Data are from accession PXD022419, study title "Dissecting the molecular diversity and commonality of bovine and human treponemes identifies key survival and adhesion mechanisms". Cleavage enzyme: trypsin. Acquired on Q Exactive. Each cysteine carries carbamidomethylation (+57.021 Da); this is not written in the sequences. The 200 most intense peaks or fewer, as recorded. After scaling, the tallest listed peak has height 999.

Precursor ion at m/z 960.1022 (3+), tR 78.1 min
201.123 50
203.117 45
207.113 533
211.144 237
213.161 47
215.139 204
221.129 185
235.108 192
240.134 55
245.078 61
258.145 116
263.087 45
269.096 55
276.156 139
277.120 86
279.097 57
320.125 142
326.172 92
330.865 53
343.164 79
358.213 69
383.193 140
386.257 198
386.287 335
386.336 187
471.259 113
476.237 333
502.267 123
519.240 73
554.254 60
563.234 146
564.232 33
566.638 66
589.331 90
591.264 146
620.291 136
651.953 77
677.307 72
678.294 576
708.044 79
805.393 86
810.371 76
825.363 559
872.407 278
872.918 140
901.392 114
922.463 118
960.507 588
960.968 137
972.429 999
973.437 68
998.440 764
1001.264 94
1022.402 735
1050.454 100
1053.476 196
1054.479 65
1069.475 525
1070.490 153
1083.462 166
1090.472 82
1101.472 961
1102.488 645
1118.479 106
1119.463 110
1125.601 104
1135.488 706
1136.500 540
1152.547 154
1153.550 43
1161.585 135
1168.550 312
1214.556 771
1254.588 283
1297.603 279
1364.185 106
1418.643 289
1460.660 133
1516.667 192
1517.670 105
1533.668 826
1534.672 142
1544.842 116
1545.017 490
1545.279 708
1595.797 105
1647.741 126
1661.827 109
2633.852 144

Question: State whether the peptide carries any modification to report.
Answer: Yes, the peptide carries deamidation on N13.

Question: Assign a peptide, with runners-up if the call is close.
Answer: AYEDDAKNDLPLN(+0.98)GFIEFFSDAEEK [99%]

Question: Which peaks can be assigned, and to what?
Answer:
mz,ion
207.113,a2
211.144,int. LP
235.108,b2
245.078,int. ED
258.145,y2-H2O
276.156,y2
277.120,int. EF
320.125,int. N(+0.98)GF
326.172,int. DLP
383.193,int. PLN(+0.98)G
471.259,int. KNDL
476.237,y4
591.264,y5
678.294,y6
825.363,y7
872.407,y15++
972.429,y8
973.437,y8 iso1
1022.402,b9
1083.462,y9-H2O
1101.472,y9
1135.488,b10
1136.500,b10 iso1
1214.556,y10
1418.643,y12
1460.660,b13
1516.667,y13-NH3
1517.670,y13-NH3 iso1
1533.668,y13
1534.672,y13 iso1

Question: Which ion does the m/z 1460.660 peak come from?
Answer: The peak at m/z 1460.660 belongs to b13, i.e. the first 13 residues (AYEDDAKNDLPLN), charge 1+.

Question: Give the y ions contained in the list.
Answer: y2, y4, y5, y6, y7, y8, y9, y10, y12, y13 and y15.

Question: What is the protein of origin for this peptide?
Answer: Glutamyl-tRNA(Gln) amidotransferase subunit A (gatA, A0A0B7GXQ5, Treponema phagedenis), residues 32 to 56.